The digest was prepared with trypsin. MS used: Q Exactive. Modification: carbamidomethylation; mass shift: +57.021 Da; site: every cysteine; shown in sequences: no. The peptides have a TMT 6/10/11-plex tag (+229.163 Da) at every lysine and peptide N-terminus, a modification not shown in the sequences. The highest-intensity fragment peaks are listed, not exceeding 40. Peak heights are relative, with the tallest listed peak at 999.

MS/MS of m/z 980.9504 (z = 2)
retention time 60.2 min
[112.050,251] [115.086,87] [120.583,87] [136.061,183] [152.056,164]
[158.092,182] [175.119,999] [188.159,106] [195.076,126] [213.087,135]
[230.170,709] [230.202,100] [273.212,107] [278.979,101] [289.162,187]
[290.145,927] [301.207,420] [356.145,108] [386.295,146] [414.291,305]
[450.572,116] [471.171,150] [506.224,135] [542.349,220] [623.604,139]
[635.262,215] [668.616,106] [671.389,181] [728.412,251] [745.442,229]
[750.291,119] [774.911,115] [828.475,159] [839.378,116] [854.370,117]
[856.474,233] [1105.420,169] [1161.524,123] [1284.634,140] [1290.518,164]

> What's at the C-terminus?
Arginine (R).

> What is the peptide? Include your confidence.
* ALQEGQPEEDETDDR - 99%

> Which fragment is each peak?
175.119 = y1 | 290.145 = y2 | 230.170 = whole tag | 301.207 = b1 | 414.291 = b2 | 728.412 = b5 | 856.474 = b6 | 542.349 = b3 | 635.262 = y5 | 158.092 = y1-NH3 | 671.389 = b4 | 1105.420 = y9 | 1290.518 = y11 | 828.475 = a6 | 471.171 = int. PEED | 386.295 = a2 | 506.224 = y4 | 750.291 = y6 | 356.145 = int. PEE | 273.212 = a1

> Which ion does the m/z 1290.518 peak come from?
It is y11 at m/z 1290.518: the last 11 residues (GQPEEDETDDR), charge 1+.

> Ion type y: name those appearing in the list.
y1, y2, y4, y5, y6, y9 and y11.

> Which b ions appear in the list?
b1, b2, b3, b4, b5 and b6.

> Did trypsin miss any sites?
No site was missed.